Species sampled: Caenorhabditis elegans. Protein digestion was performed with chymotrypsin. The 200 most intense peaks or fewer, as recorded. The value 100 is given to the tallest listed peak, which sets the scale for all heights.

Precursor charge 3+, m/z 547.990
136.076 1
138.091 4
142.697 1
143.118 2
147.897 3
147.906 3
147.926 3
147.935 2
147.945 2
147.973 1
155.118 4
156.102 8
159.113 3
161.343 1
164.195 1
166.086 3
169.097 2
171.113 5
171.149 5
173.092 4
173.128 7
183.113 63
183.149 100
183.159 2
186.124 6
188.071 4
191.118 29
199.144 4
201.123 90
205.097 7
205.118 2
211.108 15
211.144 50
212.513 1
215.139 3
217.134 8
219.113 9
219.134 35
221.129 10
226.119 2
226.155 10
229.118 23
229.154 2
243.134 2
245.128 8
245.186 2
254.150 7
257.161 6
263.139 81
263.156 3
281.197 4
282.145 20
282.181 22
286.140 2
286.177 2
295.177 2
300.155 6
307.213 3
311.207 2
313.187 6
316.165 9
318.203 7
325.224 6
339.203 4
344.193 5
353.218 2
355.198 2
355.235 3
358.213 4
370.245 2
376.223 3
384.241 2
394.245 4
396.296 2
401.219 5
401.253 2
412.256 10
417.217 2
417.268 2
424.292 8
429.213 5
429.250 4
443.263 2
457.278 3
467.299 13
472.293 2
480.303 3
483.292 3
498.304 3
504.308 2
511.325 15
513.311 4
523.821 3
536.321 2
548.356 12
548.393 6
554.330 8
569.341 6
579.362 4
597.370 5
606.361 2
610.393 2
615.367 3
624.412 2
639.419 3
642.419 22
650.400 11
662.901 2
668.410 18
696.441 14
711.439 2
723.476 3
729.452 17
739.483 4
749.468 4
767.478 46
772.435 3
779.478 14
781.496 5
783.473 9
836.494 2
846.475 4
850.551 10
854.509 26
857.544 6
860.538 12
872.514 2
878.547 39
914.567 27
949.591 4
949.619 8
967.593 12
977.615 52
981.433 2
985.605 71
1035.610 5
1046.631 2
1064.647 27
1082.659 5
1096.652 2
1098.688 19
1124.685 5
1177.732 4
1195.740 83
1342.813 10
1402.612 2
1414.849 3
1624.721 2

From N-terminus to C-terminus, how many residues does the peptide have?
Its length is 16 residues.

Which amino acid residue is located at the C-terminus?
Leucine or isoleucine, symbol L/I.

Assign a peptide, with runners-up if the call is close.
EVAFPIAGKSPKVVSL
Certainty: very strong, 99%

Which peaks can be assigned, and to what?
201.123 a2+, 211.108 b2-H2O+, 219.134 y2+, 229.118 b2+, 257.161 int AGK, 282.145 b3-H2O+, 282.181 int PIA, 286.177 int VVS, 295.177 int KSP-H2O, 300.155 b3+, 313.187 int KSP, 316.165 int AFP, 318.203 y3+, 325.224 int PKV, 339.203 int PIAG, 344.193 int AGKS, 358.213 int FPI, 370.245 int IAGK, 412.256 int SPKV, 417.268 y4+, 424.292 int PKVV, 429.213 b4-H2O+, 429.250 int AFPI, 467.299 int PIAGK, 511.325 int PKVVS, 554.330 int PIAGKS, 624.412 y6-H2O+, 642.419 y6+, 662.901 y13-H2O++, 711.439 y7-H2O+, 729.452 y7+, 857.544 y8+, 914.567 y9+, 967.593 y10-H2O+, 985.605 y10+, 1098.688 y11+, 1177.732 y12-H2O+, 1195.740 y12+, 1342.813 y13+

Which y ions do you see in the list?
y2, y3, y4, y6, y7, y8, y9, y10, y11, y12 and y13.